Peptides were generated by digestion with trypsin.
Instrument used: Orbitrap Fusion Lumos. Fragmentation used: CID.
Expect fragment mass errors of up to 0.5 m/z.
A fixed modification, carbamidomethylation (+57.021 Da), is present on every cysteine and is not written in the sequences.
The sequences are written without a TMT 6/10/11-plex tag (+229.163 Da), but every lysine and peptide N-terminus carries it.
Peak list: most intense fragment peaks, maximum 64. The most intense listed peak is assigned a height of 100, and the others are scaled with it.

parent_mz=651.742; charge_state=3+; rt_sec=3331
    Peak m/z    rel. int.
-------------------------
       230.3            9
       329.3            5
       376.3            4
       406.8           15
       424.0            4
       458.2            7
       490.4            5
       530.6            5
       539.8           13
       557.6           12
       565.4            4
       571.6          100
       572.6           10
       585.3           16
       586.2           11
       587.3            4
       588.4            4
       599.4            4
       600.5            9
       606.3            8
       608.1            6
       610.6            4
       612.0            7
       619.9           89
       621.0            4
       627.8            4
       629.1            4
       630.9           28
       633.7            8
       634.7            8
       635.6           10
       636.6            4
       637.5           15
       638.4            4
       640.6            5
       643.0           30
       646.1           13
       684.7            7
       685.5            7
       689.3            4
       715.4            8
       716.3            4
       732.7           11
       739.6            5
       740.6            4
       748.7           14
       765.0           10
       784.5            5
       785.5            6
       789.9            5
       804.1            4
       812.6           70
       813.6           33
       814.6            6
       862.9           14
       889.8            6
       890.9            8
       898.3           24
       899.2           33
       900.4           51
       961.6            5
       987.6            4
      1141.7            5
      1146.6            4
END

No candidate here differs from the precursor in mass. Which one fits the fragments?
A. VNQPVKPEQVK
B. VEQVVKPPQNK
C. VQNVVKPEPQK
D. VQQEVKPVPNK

B - VEQVVKPPQNK. Matched b and y ions by option: 8 for A, 19 for B, 7 for C and 13 for D.

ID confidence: 0.99
Annotation:
b(1) 329.3
y(1) 376.3
y(5)++ 406.8
b(2) 458.2
y(2) 490.4
b(6)++ 571.6
y(6)++ 585.3
y(3)-H2O 600.5
b(7)++ 619.9
y(7)++ 634.7
precursor-H2O+++ 646.1
y(8)++ 684.7
b(4) 685.5
y(4) 715.4
y(4) isotope 716.3
b(9)++ 732.7
y(9)++ 748.7
b(5) 784.5
y(5) 812.6
y(5) isotope 813.6
b(6) 1141.7